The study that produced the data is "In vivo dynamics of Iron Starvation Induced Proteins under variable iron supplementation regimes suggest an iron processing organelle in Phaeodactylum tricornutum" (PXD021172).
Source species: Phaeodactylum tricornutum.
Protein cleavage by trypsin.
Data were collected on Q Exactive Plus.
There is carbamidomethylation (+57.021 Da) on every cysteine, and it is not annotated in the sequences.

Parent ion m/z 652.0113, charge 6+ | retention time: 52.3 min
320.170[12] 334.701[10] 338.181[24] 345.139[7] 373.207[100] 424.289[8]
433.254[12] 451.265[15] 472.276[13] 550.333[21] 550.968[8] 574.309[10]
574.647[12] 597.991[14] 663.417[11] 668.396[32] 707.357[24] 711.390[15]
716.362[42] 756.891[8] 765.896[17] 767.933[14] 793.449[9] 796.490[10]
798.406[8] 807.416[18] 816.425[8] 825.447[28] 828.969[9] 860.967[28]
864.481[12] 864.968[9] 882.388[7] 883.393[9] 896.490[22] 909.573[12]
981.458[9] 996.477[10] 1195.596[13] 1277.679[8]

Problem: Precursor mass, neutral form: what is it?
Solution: Using (m/z − 1.00728) × 6, the mass is 3906.024 Da.

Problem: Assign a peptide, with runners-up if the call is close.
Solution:
1) VHTIVISTQHAEDVTNEQIAADLM(+15.99)EHVIKPVVPEK | 99%

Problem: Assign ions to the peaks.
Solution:
| m/z | ion |
|---|---|
| 320.170 | b3-H2O |
| 334.701 | y6^2 |
| 338.181 | b3 |
| 345.139 | internal TNE |
| 373.207 | y3 |
| 424.289 | internal KPVV |
| 433.254 | b4-H2O |
| 451.265 | b4 |
| 472.276 | y4 |
| 550.333 | b5 |
| 574.309 | y15^3 |
| 574.647 | y15^3 M+1 |
| 597.991 | y16^3 |
| 663.417 | b6 |
| 668.396 | y6 |
| 707.357 | b13-H2O^2 |
| 711.390 | y12^2 |
| 716.362 | b13^2 |
| 756.891 | b14-H2O^2 |
| 765.896 | b14^2 |
| 767.933 | y13^2 |
| 793.449 | y14-CH4SO^2 |
| 796.490 | y7 |
| 807.416 | b15-H2O^2 |
| 816.425 | b15^2 |
| 825.447 | y14^2 |
| 828.969 | y15-CH4SO^2 |
| 860.967 | y15^2 |
| 864.481 | y16-CH4SO^2 |
| 896.490 | y16^2 |
| 909.573 | y8 |

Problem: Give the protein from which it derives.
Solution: S-adenosylmethionine synthase (PHATRDRAFT_bd913, B7S466), residues 187 to 221.

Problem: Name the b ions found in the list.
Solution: b3, b4, b5, b6, b13, b14 and b15.

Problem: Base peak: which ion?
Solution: The peak at m/z 373.207 is y3: the last 3 residues (PEK), charge 1+.